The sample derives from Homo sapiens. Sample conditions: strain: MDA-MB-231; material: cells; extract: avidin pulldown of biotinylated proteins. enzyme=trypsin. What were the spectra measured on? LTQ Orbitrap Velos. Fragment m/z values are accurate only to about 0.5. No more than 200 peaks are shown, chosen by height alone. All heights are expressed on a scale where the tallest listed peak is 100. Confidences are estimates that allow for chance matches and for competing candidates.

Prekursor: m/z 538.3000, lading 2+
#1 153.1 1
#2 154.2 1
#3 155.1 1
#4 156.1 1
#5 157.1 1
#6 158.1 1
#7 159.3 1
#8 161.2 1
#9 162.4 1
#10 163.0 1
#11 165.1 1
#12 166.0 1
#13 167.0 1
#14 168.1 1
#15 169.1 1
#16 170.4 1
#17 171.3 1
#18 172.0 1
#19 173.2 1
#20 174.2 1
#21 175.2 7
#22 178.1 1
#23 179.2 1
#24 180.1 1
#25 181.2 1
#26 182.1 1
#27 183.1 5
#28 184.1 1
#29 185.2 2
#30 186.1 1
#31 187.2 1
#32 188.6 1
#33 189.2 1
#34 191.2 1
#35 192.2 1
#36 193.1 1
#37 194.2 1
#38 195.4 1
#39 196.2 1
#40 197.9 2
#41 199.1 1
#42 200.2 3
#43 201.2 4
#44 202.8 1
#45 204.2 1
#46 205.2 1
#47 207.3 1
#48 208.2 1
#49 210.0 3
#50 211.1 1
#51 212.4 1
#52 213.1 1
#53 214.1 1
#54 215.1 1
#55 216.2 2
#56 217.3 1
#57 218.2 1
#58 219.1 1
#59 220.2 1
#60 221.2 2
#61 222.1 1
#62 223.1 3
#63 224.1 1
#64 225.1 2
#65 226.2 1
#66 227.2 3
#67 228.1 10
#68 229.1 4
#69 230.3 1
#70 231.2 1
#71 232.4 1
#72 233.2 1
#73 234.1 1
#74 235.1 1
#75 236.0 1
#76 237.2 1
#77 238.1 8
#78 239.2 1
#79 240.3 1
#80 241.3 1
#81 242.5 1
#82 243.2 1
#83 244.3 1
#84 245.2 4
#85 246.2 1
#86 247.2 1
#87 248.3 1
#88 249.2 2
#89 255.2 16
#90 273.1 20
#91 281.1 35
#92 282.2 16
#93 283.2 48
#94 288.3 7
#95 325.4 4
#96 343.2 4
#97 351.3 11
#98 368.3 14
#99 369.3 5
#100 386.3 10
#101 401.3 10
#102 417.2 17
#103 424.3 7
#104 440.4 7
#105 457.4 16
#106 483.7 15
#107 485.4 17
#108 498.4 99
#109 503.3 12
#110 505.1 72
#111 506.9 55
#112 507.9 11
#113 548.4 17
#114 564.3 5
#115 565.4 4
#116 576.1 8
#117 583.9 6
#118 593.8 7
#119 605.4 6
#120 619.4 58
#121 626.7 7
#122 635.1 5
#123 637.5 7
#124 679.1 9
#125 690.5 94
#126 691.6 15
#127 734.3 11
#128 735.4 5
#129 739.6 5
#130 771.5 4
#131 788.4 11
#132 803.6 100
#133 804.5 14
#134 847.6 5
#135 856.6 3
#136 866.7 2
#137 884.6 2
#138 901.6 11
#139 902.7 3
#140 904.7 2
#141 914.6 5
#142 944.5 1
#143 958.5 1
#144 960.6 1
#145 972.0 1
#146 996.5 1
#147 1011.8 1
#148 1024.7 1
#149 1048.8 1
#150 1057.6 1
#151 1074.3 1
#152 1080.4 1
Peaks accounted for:
175.2 y1 +R
288.3 y2 +I
401.3 y3 +L
548.4 y4 +M[Oxidation]
619.4 y5 +A
690.5 y6 +A
803.6 y7 +L
273.1 b2 +[Carbamidomethyl]-NT
386.3 b3 +L
457.4 b4 +A
788.4 b7 +AM[Oxidation]L
901.6 b8 +I
255.2 b2-H2O
368.3 b3-H2O
440.4 b4-NH3
771.5 b7-NH3
884.6 b8-NH3
245.2 a2
691.6 y6 iso1
804.5 y7 iso1
902.7 b8 iso1
Best match: [Carbamidomethyl]-NTLAAM[Oxidation]LIR
Certainty: 0.40
Alternative assignments: something else [0.60]
Precursor neutral mass: 1074.585 Da